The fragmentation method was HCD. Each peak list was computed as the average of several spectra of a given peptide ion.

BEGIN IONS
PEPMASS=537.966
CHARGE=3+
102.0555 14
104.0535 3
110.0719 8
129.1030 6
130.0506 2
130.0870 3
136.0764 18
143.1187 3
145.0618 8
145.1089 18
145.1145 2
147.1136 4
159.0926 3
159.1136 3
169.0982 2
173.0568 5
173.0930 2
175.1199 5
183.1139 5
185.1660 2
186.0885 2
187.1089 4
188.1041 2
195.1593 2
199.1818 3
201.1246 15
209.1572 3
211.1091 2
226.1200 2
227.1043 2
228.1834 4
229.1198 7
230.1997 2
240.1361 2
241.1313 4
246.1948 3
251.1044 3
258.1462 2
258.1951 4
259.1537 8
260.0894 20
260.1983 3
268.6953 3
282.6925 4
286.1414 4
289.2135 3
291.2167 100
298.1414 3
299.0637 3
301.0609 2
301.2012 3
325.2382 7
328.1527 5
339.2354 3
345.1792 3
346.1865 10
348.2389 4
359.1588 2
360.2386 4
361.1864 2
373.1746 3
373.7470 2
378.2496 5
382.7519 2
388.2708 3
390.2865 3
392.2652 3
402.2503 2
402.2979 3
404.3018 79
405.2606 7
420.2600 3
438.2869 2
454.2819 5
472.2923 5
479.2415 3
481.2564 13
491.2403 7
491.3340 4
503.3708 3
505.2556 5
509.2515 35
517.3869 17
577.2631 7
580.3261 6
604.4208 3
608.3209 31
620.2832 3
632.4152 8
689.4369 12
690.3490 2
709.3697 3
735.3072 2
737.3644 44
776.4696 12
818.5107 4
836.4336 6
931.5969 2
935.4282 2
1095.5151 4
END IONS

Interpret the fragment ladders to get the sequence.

At charge 3+, a precursor m/z of 537.966 gives a neutral mass of 1610.876 Da.

Beginning at water plus a proton (19.018), read the y ions from the C-terminus:
y1 291.2167: +272.1989 = K(+144.10)
y2 404.3018: +113.0851 = L/I
y3 517.3869: +113.0851 = L/I
y4 632.4152: +115.0283 = D
y5 689.4369: +57.0217 = G
y6 776.4696: +87.0327 = S
Final y -> MH+: 835.41 = a stretch of undetermined residues

b-ion ladder, read starting at the N-terminus, from a single proton (1.007):
b1 259.1537: +258.1464 = N with the terminal +144.10
b2 346.1865: +87.0328 = S
b3 509.2515: +163.0650 = Y
b4 608.3209: +99.0694 = V
b5 737.3644: +129.0435 = E
b6 836.4336: +99.0692 = V
b(n) 1095.5151: +259.0815 = a gap that could be M + Q
Step from the final b ion to the whole peptide (MH+ - H2O): 498.36 = a stretch of undetermined residues

[+144.1021]-NSYVEVSGDILK[+144.1021] is the matched peptide, and its calculated mass is 1610.876 Da. The masses do not tell L from I, so that choice is not read from the ladders.

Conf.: confident
Annotation:
Imm-E: 102.0555
Imm-Y: 136.0764
int SG: 145.0618
tag ion: 145.1089
int VS-CO: 159.1136
int VS-H2O: 169.0982
int GD: 173.0568
int VS: 187.1089
int VE-CO: 201.1246
int VE-H2O: 211.1091
int VE: 229.1198
int SY: 251.1044
b1: 259.1537
int SGD: 260.0894
int GDI: 286.1414
y1: 291.2167
b2: 346.1865
int VSGD: 359.1588
int EVSG: 373.1746
y2: 404.3018
a3: 481.2564
b3-H2O: 491.2403
b3: 509.2515
y3: 517.3869
a4: 580.3261
b4: 608.3209
y4: 632.4152
y5: 689.4369
a5: 709.3697
b5: 737.3644
y6: 776.4696
b6: 836.4336
b9: 1095.5151